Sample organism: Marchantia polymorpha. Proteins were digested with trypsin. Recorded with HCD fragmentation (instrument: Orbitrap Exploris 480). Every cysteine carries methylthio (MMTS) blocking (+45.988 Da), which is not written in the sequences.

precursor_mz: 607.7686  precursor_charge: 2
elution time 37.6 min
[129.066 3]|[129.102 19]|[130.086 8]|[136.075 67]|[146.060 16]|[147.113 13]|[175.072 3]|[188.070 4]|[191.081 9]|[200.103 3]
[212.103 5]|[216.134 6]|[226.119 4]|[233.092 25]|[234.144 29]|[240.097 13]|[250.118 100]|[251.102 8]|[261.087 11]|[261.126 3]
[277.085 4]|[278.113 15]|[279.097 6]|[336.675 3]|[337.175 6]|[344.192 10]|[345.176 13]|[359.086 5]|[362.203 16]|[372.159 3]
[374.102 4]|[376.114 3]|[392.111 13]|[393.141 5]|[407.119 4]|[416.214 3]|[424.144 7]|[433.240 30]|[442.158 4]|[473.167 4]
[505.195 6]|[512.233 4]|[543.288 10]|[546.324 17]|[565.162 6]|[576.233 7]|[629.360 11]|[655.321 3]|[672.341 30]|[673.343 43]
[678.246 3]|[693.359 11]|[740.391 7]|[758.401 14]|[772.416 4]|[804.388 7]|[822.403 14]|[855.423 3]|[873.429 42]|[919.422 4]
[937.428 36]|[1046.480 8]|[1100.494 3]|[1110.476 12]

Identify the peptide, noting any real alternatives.
NYDEM[Oxidation]LAQSK
Probability correct: 99%
Other possibilities: -

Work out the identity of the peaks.
147.113 y1, 234.144 y2, 362.203 y3, 433.240 y4, 546.324 y5, 693.359 y6, 822.403 y7, 937.428 y8, 1100.494 y9, 278.113 b2, 393.141 b3, 129.102 y1-H2O, 130.086 y1-NH3, 216.134 y2-H2O, 344.192 y3-H2O, 345.176 y3-NH3, 416.214 y4-NH3, 629.360 y6-CH4SO, 758.401 y7-CH4SO, 804.388 y7-H2O, 873.429 y8-CH4SO, 919.422 y8-H2O, 261.087 b2-NH3, 376.114 b3-NH3, 250.118 a2, 200.103 internal AQ, 251.102 internal YD-CO, 261.126 internal M[Oxidation]L, 277.085 internal EM[Oxidation], 279.097 internal YD, 374.102 internal DEM[Oxidation]-H2O, 392.111 internal DEM[Oxidation], 505.195 internal DEM[Oxidation]L, 136.075 imm Y